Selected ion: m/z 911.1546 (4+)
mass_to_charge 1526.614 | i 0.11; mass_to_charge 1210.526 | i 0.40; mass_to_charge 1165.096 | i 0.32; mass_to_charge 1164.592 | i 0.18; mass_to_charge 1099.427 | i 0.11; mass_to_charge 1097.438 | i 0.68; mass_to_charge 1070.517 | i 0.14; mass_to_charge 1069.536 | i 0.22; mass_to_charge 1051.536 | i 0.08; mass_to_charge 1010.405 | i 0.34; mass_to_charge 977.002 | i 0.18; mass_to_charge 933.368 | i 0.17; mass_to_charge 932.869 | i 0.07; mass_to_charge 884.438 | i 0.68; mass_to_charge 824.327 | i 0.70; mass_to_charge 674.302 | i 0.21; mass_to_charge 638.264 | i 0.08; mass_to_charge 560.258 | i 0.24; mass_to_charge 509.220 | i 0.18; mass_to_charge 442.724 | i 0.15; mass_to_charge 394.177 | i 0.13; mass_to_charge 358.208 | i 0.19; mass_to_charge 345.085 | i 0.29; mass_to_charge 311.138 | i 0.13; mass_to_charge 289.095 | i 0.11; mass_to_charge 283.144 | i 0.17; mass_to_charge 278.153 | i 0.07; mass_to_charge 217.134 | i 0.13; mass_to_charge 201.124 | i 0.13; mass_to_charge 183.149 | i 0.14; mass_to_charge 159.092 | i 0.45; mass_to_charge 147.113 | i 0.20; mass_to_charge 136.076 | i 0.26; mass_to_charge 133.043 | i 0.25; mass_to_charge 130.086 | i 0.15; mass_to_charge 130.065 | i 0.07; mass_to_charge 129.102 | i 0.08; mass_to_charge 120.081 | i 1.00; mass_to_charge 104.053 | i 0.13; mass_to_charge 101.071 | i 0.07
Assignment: DSC[Carbamidomethyl]QGDSGGPHVTEVEGTSFLTGIISWGEEC[Carbamidomethyl]AMK
Confidence: 0.90
Monoisotopic mass: 3640.5756 Da | Precursor mass error: +3.8 ppm | Explained intensity: 58% | Bond coverage: 9 of 33 | Protein: Coagulation factor IX (F9, P00740) | Location: 405-438 | Species: Homo sapiens | Measured neutral mass: 3640.589 Da
Fragment annotation: 101.071 (imm. Q), 104.053 (imm. M), 120.081 (imm. F), 129.102 (y1-H2O), 130.086 (y1-NH3), 133.043 (imm. C(cam)), 147.113 (y1), 159.092 (imm. W), 201.124 (VT internal), 278.153 (y2), 289.095 (C[Carbamidomethyl]Q internal), 345.085 (b3-H2O), 509.220 (y4), 638.264 (y5), 824.327 (y7), 1010.405 (y8), 1097.438 (y9), 1210.526 (y10), 1526.614 (b15)

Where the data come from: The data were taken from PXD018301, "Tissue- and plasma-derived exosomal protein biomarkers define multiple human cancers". The study's record names Homo sapiens and Mus musculus. The proteins were cleaved with trypsin. Note that fragmentation was by HCD.